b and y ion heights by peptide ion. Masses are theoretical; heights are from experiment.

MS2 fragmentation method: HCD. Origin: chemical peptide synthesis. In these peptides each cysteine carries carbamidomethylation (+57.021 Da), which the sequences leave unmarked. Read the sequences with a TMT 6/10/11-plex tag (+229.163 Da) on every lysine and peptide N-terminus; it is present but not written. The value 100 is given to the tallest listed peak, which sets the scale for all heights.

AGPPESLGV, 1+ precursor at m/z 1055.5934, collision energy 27
881.493:100 (b7) | 698.372:94 (y7) | 681.377:73 (b5) | 755.393:60 (y8) | 768.409:58 (b6) |
358.229:46 (b2) | 301.207:36 (b1) | 938.514:36 (b8) | 455.282:25 (b3) | 601.319:5 (y6)

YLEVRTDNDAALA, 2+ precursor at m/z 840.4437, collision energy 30
668.341:100 (b9^2+) | 739.378:89 (b11^2+) | 795.920:74 (b12^2+) | 553.806:43 (b7^2+) | 703.859:32 (b10^2+) |
203.139:9 (y2) | 734.429:7 (b4) | 610.827:5 (b8^2+) | 1477.748:5 (b11) | 946.459:3 (y9) |
1335.674:3 (b9) | 1106.604:2 (b7) | 1406.711:2 (b10) | 496.292:1 (b6^2+)

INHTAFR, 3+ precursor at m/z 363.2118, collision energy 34
457.297:100 (b2) | 393.224:61 (y3) | 494.272:50 (y4) | 343.254:43 (b1) | 175.119:41 (y1) |
322.187:21 (y2) | 297.682:12 (b3^2+) | 348.206:4 (b4^2+) | 594.356:4 (b3) | 316.169:2 (y5^2+) |
631.331:2 (y5) | 745.374:2 (y6) | 373.191:1 (y6^2+)

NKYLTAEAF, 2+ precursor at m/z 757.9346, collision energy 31
639.877:100 (b7^2+) | 675.395:60 (b8^2+) | 575.355:24 (b6^2+) | 539.837:23 (b5^2+) | 489.313:14 (b4^2+) |
977.618:6 (b4) | 166.086:4 (y1) | 1078.666:4 (b5) | 864.534:3 (b3) | 1149.703:3 (b6) |
1278.746:3 (b7) | 237.123:2 (y2) | 344.213:2 (b1) | 701.471:2 (b2) | 1171.656:2 (y8)